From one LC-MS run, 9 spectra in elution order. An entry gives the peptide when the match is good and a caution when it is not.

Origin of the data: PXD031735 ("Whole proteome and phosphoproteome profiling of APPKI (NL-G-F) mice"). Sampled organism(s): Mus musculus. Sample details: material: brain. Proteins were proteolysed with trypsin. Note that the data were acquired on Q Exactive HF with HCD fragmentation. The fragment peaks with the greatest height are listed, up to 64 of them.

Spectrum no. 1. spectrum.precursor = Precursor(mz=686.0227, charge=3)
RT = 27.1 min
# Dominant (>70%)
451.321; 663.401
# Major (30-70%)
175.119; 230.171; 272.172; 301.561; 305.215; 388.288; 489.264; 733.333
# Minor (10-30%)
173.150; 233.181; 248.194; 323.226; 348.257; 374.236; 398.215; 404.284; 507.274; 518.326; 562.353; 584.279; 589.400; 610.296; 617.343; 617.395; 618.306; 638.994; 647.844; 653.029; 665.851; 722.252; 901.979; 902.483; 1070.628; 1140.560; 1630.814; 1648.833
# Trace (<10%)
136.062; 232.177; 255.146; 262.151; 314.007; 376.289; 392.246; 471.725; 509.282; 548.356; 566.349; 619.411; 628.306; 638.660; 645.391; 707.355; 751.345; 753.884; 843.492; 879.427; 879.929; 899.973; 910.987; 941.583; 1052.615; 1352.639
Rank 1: (tmtpro)-S(ph)DEDEK(tmtpro)PDK(tmtpro) with an M+1 precursor 0.99
What each peak is: y1 (451.321); y2 (566.349); y3 (663.401); y4^2 (548.356); y3-H2O (645.391); b2-H3PO4 (489.264); b3-H3PO4 (618.306); b4-H3PO4 (733.333); b6-H3PO4^2 (647.844); b8-H3PO4^2 (753.884); precursor-H3PO4^3 (653.029); whole tag (305.215)

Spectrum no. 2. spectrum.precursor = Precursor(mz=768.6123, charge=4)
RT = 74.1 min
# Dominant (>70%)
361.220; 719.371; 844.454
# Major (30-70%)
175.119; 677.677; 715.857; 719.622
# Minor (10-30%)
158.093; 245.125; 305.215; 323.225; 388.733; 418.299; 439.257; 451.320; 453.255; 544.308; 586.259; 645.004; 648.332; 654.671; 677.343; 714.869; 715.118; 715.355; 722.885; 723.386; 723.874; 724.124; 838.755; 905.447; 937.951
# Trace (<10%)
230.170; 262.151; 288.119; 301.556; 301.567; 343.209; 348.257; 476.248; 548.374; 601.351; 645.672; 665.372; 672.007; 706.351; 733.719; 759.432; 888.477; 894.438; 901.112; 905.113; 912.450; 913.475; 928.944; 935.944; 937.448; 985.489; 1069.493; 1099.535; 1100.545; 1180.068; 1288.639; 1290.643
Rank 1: (tmtpro)-ISRDELS(ph)LEDSSRGES(ph)PVTADVSR with an M+2 precursor 0.95
What each peak is: y1 (175.119); y2 (262.151); y3 (361.220); y4 (476.248); y6 (648.332); y8 (844.454); b1 (418.299); b4^2 (388.733); b5^2 (453.255); y1-NH3 (158.093); y2-NH3 (245.125); y3-H2O (343.209); y9-H3PO4 (913.475); y11-H3PO4 (1099.535); y14-H3PO4^2 (715.355); b4-NH3 (759.432); b5-NH3 (888.477); b7-H3PO4^2 (544.308); b9-H3PO4^2 (665.372); b10-H3PO4^2 (722.885); int. TAD (288.119); whole tag (305.215); y14-H3PO4^2 13C (715.857); b10-H3PO4^2 13C (723.386); y11-H3PO4 13C (1100.545)

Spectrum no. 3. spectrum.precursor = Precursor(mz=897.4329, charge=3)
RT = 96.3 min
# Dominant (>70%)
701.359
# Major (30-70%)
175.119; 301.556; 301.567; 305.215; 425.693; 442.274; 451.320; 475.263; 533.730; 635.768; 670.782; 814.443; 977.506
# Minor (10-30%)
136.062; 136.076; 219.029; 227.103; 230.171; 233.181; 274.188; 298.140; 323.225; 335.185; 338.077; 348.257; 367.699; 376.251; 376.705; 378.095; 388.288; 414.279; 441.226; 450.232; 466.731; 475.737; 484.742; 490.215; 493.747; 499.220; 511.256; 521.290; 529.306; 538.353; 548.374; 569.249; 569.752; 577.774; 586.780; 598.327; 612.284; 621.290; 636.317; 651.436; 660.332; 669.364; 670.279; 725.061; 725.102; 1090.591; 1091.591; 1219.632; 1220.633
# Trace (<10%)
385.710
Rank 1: (tmtpro)-HSS(ph)ATESADSIEIYIPEAQTR with an M+1 precursor 0.90; or (tmtpro)-HSSAT(ph)ESADSIEIYIPEAQTR with an M+1 precursor 0.05
These differ only in where the modification sits.
What each peak is (first sequence): y1 (175.119); y4 (475.263); y6 (701.359); y7 (814.443); y8 (977.506); y9 (1090.591); y10 (1219.632); b1 (442.274); b2 (529.306); b6^2 (499.220); b9^2 (635.768); b3-H3PO4 (598.327); b4-H3PO4 (669.364); b4-H3PO4^2 (335.185); b5-H3PO4^2 (385.710); b5-H2O^2 (425.693); b6-H3PO4^2 (450.232); b6-H2O^2 (490.215); b7-H3PO4^2 (493.747); b7-H2O^2 (533.730); b8-H2O^2 (569.249); b9-H3PO4^2 (586.780); b10-H2O^2 (670.279); a1 (414.279); int. PE (227.103); int. PEA (298.140); immonium Y (136.076); whole tag (305.215); b8-H2O^2 13C (569.752); b10-H2O^2 13C (670.782); y9 13C (1091.591); y10 13C (1220.633)

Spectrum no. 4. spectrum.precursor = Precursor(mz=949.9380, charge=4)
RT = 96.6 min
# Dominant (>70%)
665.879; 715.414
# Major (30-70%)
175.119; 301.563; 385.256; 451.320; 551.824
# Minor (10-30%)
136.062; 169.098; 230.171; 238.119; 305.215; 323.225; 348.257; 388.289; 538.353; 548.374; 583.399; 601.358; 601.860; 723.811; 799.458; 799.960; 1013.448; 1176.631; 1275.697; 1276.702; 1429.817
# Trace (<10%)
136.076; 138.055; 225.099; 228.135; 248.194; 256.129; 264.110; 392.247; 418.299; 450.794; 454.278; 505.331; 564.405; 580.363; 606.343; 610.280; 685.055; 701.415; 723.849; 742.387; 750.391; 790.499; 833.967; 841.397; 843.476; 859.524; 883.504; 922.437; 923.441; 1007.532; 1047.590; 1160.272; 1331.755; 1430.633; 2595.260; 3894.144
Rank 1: [+304.2071]-K[+304.2071]YSDVEVPAS[+79.9663]VTGHSFASDGDSGTC[+58.0055]S[+79.9663]PLR with an M+1 precursor 0.55; or [+304.2071]-K[+304.2071]YSDVEVPAS[+79.9663]VTGHS[+79.9663]FASDGDSGTC[+58.0055]SPLR with an M+1 precursor 0.10; or [+304.2071]-K[+304.2071]YSDVEVPAS[+79.9663]VTGHSFAS[+79.9663]DGDSGTC[+58.0055]SPLR with an M+1 precursor 0.05
These differ only in where the modification sits.
What each peak is (first sequence): y1 (175.119); y3 (385.256); b2^2 (450.794); b4^2 (551.824); b5^2 (601.358); b6^2 (665.879); b7 (1429.817); b7^2 (715.414); b9^2 (799.458); y4-H3PO4 (454.278); b10-H3PO4^2 (833.967); b11-H3PO4^2 (883.504); int. PA (169.098); int. HS (225.099); immonium Y (136.076); whole tag (305.215); b5^2 13C (601.860); b9^2 13C (799.960)

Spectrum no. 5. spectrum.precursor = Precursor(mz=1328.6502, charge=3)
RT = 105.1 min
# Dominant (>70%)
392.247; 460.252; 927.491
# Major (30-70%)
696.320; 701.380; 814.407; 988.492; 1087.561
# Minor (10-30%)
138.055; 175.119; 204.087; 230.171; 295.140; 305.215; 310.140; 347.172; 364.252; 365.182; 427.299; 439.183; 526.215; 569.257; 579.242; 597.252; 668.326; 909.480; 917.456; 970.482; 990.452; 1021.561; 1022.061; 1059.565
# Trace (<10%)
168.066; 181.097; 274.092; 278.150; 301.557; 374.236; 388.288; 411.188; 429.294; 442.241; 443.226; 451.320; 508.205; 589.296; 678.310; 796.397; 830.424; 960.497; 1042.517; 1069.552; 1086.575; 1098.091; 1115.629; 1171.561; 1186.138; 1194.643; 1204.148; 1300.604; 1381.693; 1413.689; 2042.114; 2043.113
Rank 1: (tmtpro)-SPPDQ(deam)S(ph)AVPNT(ph)PPSTPVK(tmtpro)LEEDLPQEPTSR with an M+1 precursor 0.90
What each peak is: y1 (175.119); y4 (460.252); y5 (589.296); y7 (814.407); y8 (927.491); y9 (1042.517); y10 (1171.561); y11 (1300.604); y12 (1413.689); y15 (2042.114); y15^2 (1021.561); b1 (392.247); b4 (701.380); b5 (830.424); y4-H2O (442.241); y4-NH3 (443.226); y7-H2O (796.397); y8-H2O (909.480); y19-NH3^2 (1204.148); b7-H3PO4 (970.482); b8-H3PO4 (1069.552); a1 (364.252); int. PPD (310.140); int. PPDQ(deam) (439.183); whole tag (305.215); y15^2 13C (1022.061); y15 13C (2043.113)

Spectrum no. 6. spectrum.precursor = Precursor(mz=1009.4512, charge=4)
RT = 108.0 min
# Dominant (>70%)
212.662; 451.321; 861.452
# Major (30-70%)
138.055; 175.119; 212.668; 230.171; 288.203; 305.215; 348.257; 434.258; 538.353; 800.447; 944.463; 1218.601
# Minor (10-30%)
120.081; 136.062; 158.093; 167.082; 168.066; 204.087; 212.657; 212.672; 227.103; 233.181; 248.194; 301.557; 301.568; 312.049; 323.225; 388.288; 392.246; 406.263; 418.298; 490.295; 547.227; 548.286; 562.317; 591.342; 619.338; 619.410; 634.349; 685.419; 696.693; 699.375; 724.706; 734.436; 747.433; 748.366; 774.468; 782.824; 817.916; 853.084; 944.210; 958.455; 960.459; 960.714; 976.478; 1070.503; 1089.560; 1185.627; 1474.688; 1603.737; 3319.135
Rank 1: (tmtpro)-EAGHGSDK(tmtpro)EDIS(ph)RDT(ph)EGM(ox)DEIDLAEMELR with an M+2 precursor 0.85
What each peak is: y1 (175.119); y2 (288.203); y4 (548.286); y6 (748.366); y7 (861.452); y8 (976.478); y9 (1089.560); y10 (1218.601); b1 (434.258); b3 (562.317); b4 (699.375); b7 (958.455); b10^2 (817.916); y1-NH3 (158.093); a1 (406.263); whole tag (305.215)

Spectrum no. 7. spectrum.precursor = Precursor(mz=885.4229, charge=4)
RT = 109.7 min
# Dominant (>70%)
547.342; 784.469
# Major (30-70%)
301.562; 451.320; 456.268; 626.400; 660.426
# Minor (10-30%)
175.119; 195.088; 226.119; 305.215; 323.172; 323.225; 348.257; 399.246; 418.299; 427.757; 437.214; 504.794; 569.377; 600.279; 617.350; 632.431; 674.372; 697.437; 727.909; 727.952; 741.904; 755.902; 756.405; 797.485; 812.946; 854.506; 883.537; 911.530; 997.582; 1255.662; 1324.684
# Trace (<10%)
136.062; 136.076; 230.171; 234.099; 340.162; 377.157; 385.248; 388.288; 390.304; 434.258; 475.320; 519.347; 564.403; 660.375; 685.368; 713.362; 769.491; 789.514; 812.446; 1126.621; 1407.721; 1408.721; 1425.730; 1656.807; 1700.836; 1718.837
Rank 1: (tmtpro)-LEIHGGPPQNYISS(ph)HTS(ph)EENVSAGPAILR with an M+1 precursor 0.55; or (tmtpro)-LEIHGGPPQNYIS(ph)SHTS(ph)EENVSAGPAILR with an M+1 precursor 0.35
These differ only in where the modification sits.
What each peak is (first sequence): y1 (175.119); y5 (569.377); y6 (626.400); y7 (697.437); y8 (784.469); y9 (883.537); y10 (997.582); y11 (1126.621); y12 (1255.662); b1 (418.299); b2 (547.342); b3 (660.426); b4 (797.485); b4^2 (399.246); b5 (854.506); b5^2 (427.757); b6 (911.530); b6^2 (456.268); b7^2 (504.794); b9^2 (617.350); b10^2 (674.372); b11^2 (755.902); b12^2 (812.446); y13-H3PO4 (1324.684); y14-H3PO4 (1425.730); a1 (390.304); a2 (519.347); a3 (632.431); a4 (769.491); int. HG (195.088); int. PQ (226.119); int. PPQ (323.172); int. PQN (340.162); int. EIHG (437.214); int. PPQNY (600.279); int. PPQNYI (713.362); immonium Y (136.076); whole tag (305.215); b11^2 13C (756.405); b12^2 13C (812.946)

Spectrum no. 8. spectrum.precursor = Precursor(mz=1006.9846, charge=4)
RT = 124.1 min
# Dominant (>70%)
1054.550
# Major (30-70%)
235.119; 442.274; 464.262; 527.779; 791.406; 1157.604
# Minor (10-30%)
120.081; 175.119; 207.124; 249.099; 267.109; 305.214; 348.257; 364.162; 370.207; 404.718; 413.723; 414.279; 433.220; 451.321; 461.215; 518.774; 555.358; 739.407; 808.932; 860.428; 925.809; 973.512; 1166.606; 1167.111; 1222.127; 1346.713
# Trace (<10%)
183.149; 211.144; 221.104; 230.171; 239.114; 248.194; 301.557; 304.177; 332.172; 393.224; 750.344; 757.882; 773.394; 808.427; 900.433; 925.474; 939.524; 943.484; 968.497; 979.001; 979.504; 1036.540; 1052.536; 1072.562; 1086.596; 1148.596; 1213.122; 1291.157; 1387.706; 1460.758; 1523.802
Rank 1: (tmtpro)-HLS(ph)DSLDPPHEPLFAGPDRNPYLLS(ph)PTEAFAR with an M+1 precursor 0.85; or (tmtpro)-HLSDS(ph)LDPPHEPLFAGPDRNPYLLS(ph)PTEAFAR with an M+1 precursor 0.10
These differ only in where the modification sits.
What each peak is (first sequence): y1 (175.119); y3 (393.224); y4 (464.262); y7 (791.406); b1 (442.274); b2 (555.358); y7-H2O (773.394); y8-H3PO4 (860.428); y9-H3PO4 (973.512); y10-H3PO4 (1086.596); y12-H3PO4 (1346.713); y13-H3PO4 (1460.758); y14-H3PO4^2 (808.932); y17-H3PO4^2 (943.484); y18-H3PO4^2 (979.001); y19-H3PO4^2 (1052.536); y21-H3PO4^2 (1157.604); y22-H3PO4^2 (1222.127); y25-H3PO4^2 (1387.706); b4-H3PO4 (739.407); b4-H3PO4^2 (370.207); b5-H3PO4^2 (413.723); b6-H3PO4 (939.524); b7-H3PO4 (1054.550); b7-H3PO4^2 (527.779); b11-H3PO4^2 (757.882); a1 (414.279); int. PL-CO (183.149); int. PH-CO (207.124); int. PL (211.144); int. PH (235.119); int. HE-CO (239.114); int. HE-H2O (249.099); int. HE (267.109); int. PPH (332.172); int. PHE (364.162); int. PPHE (461.215); immonium F (120.081); whole tag (305.214); y18-H3PO4^2 13C (979.504)

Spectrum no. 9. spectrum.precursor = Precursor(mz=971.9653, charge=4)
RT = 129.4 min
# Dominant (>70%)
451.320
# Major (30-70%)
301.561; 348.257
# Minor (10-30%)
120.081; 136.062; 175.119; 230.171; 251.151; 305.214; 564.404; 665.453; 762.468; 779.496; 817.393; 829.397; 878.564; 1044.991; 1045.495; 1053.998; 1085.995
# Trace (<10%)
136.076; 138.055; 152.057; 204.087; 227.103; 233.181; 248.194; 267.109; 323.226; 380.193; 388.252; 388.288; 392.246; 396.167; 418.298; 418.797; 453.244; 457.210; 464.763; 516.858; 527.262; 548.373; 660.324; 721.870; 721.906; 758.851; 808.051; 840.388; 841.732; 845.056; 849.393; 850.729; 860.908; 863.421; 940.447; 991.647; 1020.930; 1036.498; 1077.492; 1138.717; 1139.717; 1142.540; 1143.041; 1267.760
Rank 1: (tmtpro)-M(ox)LS(ph)RDSS(ph)QEYTDSTGIDLHEFLVNTLK(tmtpro) with an M+1 precursor 0.15; or (tmtpro)-M(ox)LS(ph)RDSSQEYTDS(ph)TGIDLHEFLVNTLK(tmtpro) with an M+1 precursor 0.10; or (tmtpro)-M(ox)LS(ph)RDS(ph)SQEYTDSTGIDLHEFLVNTLK(tmtpro) with an M+1 precursor 0.10; or (tmtpro)-M(ox)LS(ph)RDSSQEY(ph)TDSTGIDLHEFLVNTLK(tmtpro) with an M+1 precursor 0.10
These differ only in where the modification sits.
What each peak is (first sequence): y1 (451.320); y2 (564.404); y3 (665.453); y4 (779.496); y5 (878.564); y6 (991.647); y7 (1138.717); y8 (1267.760); y4-NH3 (762.468); b5-H3PO4^2 (453.244); b15-H3PO4^2 (1020.930); int. LHE (380.193); int. LHEF (527.262); immonium F (120.081); immonium Y (136.076); whole tag (305.214); y7 13C (1139.717)